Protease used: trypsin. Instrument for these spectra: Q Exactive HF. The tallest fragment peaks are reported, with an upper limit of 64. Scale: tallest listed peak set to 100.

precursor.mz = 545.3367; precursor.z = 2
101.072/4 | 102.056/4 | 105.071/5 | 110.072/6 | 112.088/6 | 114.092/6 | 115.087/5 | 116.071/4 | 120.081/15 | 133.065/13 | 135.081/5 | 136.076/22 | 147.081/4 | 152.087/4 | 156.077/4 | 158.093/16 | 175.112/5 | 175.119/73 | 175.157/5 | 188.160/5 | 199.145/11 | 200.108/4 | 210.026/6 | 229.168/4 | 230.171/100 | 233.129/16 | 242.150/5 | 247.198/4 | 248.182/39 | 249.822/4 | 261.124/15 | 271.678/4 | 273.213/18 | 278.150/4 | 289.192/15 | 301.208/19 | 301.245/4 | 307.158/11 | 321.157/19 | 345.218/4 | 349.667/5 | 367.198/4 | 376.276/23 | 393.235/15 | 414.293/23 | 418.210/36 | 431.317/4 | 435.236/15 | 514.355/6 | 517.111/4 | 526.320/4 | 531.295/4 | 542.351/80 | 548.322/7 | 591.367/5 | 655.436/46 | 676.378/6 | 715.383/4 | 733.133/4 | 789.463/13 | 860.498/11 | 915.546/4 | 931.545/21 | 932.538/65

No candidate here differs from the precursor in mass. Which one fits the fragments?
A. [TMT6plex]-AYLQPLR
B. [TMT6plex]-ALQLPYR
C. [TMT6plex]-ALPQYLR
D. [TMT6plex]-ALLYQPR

Candidate B. Totals of matched b and y ions: 4 for A, 10 for B, 6 for C and 6 for D.

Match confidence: confident
Peaks accounted for: 230.171 is whole tag; 542.351 is b3; 175.119 is y1; 655.436 is b4; 418.210 is y3-NH3; 414.293 is b2; 136.076 is imm. Y; 301.208 is b1; 321.157 is y2-NH3; 273.213 is a1; 233.129 is internal-PY-CO; 158.093 is y1-NH3; 261.124 is internal-PY; 435.236 is y3; 789.463 is y6; 548.322 is y4; 514.355 is a3; 676.378 is y5; 112.088 is imm. R-NH3; 242.150 is internal-LQ; 531.295 is y4-NH3; 915.546 is b6; 101.072 is imm. Q